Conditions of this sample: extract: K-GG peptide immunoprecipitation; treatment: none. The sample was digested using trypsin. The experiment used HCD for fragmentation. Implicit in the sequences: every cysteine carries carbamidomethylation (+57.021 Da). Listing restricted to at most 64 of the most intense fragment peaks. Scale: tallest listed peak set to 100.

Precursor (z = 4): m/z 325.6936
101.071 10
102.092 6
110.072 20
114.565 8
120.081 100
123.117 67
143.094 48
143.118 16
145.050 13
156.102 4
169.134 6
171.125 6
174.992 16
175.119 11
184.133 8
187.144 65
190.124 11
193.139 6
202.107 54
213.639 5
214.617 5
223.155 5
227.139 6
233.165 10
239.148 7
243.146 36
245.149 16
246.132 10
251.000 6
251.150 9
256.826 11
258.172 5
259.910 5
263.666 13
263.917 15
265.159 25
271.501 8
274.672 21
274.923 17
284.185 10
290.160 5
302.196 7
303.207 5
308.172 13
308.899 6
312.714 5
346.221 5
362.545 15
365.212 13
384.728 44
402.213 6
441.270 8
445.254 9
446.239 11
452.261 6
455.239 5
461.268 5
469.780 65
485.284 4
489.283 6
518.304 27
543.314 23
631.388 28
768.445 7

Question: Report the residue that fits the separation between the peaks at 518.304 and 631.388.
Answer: Subtraction gives 113.084, which matches the residue mass of leucine or isoleucine (L/I) (113.084).

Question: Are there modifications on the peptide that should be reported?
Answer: No, none.

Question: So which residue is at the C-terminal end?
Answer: Arginine (R).

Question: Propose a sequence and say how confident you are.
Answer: TLFGLHLSQKR
Assignment confidence: 99%

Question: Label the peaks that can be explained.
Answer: imm(F) = 120.081; y8^2+ = 469.780; a2 = 187.144; y6^2+ = 384.728; y5 = 631.388; y4 = 518.304; y9^2+ = 543.314; imm(H) = 110.072; y9^3+ = 362.545; internal-GLH = 308.172; y1 = 175.119; imm(Q) = 101.071; internal-LH = 251.150; y7^2+ = 441.270; y6 = 768.445; y8-17^2+ = 461.268; internal-LH-28 = 223.155; internal-FGLH = 455.239

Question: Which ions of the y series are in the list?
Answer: y1, y4, y5, y6, y7, y8 and y9.

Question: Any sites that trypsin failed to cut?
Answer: After K10; 1 in total.

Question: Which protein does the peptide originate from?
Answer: Bifunctional purine biosynthesis protein ATIC (ATIC, P31939), residues 380 to 390.